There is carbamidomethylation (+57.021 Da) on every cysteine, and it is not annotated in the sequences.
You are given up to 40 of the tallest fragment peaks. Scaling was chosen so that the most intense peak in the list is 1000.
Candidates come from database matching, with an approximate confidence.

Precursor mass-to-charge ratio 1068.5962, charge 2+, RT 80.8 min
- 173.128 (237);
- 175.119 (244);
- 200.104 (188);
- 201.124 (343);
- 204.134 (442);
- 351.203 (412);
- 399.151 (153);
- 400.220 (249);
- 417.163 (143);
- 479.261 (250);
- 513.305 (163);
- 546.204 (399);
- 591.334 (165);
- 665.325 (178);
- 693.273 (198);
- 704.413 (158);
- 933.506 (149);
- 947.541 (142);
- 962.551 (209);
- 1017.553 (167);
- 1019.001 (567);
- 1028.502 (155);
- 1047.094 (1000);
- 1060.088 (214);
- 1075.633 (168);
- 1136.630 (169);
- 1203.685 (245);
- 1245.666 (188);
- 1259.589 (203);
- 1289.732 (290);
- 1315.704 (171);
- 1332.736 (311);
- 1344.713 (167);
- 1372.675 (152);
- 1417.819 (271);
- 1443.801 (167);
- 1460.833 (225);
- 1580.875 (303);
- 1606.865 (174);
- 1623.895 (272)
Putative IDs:
1. TVAQLYKEQLSK(carb)LMATLR	probable, 90%
Elemental formula: C94H162N26O28S; Calculated monoisotopic mass: 2135.1773 Da; Precursor mass error: +0.3 ppm; Explained intensity: 39%; Bond coverage: 11 of 17; Protein: Myosin motor domain-containing protein (DPMN_026642, A0A9D4RDQ0); Position in protein: 545-562; Organism: Dreissena polymorpha
Peak annotations:
173.128  a2
175.119  y1
201.124  b2
400.220  b4
513.305  b5
591.334  y5
704.413  y6
933.506  b8
962.551  y8
1060.088  prec-NH3²⁺
1075.633  y9
1203.685  y10
1315.704  y11-NH3
1332.736  y11
1443.801  y12-NH3
1460.833  y12
1606.865  y13-NH3
1623.895  y13

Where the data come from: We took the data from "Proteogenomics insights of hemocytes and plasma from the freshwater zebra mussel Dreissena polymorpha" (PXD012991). Organism: Dreissena polymorpha. Enzyme: trypsin. For these measurements the instrument was Q Exactive.